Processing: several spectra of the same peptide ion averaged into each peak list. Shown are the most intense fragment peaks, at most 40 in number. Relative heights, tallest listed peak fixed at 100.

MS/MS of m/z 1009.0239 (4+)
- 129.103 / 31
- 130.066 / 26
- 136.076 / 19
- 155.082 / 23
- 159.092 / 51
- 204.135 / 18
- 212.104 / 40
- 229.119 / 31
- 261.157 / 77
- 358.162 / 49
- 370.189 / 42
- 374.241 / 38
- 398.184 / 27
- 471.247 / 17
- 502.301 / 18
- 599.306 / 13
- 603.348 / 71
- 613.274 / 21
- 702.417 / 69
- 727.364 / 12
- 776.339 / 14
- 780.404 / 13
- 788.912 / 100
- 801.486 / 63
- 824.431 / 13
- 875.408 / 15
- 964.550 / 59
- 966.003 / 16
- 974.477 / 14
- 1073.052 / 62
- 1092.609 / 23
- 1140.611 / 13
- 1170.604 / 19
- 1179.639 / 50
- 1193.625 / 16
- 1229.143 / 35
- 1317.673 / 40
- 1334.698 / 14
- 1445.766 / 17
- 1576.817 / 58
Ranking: {"LDEIQQSDKLFKPGMTVVDLGAAPGGWSQYVVTQIGGK": 0.99}
Elemental formula: C181H286N46O56S
Calculated monoisotopic mass: 4032.0667 Da
Matched intensity: 91%
Order not shown by the fragments: L1-D2, S7-L10, P13-V17, V18-D19, L20-A22, P24-G26, G37-K38
What each peak is: 129.103 y1-H2O | 136.076 imm(Y) | 155.082 int(PG) | 159.092 imm(W) | 204.135 y2 | 212.104 int(PGG) | 229.119 b2 | 261.157 y3 | 358.162 b3 | 374.241 y4 | 398.184 int(PGGW) | 471.247 b4 | 502.301 y5 | 599.306 b5 | 603.348 y6 | 613.274 int(PGGWSQ) | 702.417 y7 | 727.364 b6 | 780.404 y15-NH3++ | 788.912 y15++ | 801.486 y8 | 824.431 y16++ | 964.550 y9 | 966.003 b17++ | 1073.052 b19++ | 1092.609 y10 | 1170.604 b10 | 1179.639 y11 | 1193.625 b22++ | 1229.143 b23++ | 1317.673 b11 | 1334.698 b26++ | 1445.766 b12 | 1576.817 y15

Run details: The sample was taken from Escherichia coli. Fragmentation method: HCD.